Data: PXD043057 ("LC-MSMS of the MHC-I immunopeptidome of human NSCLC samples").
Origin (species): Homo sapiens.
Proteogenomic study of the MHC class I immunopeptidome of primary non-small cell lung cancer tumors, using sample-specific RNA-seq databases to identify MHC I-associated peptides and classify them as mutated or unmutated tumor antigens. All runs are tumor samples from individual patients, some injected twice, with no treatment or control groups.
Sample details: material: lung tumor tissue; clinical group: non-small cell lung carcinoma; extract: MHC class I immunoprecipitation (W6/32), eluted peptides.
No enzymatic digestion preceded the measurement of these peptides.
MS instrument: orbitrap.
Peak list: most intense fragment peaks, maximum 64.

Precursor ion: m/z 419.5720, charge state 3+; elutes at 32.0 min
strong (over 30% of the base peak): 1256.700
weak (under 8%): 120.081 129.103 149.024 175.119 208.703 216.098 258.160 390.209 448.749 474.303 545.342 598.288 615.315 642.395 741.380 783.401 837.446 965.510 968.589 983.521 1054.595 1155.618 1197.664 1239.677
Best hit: RRMGNPALSVR
Match confidence: 0.99
Could also be: none in contention
PTMs: none
Molecular formula: C51H93N21O14S
Precursor error: +0.8 ppm
Bond coverage: 6 of 10
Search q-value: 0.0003
Species: Homo sapiens
Precursor neutral mass: 1255.694 Da
Residues the ladder does not order: R1-N5
Fragment annotation: y1+ (175.12) | b8++ (448.75) | y4+ (474.30) | y5+ (545.34) | b5-NH3+ (598.29) | b5+ (615.32) | y6+ (642.40) | b7+ (783.40) | b9-H2O+ (965.51) | b9+ (983.52) | precursor+ (1256.70)